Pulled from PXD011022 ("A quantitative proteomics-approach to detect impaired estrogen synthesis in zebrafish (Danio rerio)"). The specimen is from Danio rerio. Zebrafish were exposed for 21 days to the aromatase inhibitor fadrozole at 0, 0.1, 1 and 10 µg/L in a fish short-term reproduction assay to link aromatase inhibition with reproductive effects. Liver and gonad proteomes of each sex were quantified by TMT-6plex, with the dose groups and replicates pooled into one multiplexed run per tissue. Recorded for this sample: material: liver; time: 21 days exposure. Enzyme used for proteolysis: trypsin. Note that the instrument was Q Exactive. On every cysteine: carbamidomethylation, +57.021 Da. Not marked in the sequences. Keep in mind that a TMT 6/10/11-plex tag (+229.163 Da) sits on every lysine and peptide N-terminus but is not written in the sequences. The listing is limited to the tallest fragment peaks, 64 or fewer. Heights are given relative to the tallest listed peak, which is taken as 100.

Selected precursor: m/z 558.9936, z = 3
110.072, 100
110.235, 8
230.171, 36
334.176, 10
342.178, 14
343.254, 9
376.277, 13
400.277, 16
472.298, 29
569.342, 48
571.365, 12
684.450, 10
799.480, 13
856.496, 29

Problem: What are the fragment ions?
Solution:
569.342: y5
343.254: b1 +L
472.298: b2 +E
571.365: b3 +V
684.450: b4 +I
799.480: b5 +D
856.496: b6 +G
342.178: y3-NH3
110.072: imm(H)
230.171: intact tag

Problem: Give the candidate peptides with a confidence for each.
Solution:
1) LEVIDGHIPLPSR - very strong, 99%

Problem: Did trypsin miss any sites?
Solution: The peptide contains none.

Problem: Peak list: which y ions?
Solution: y5.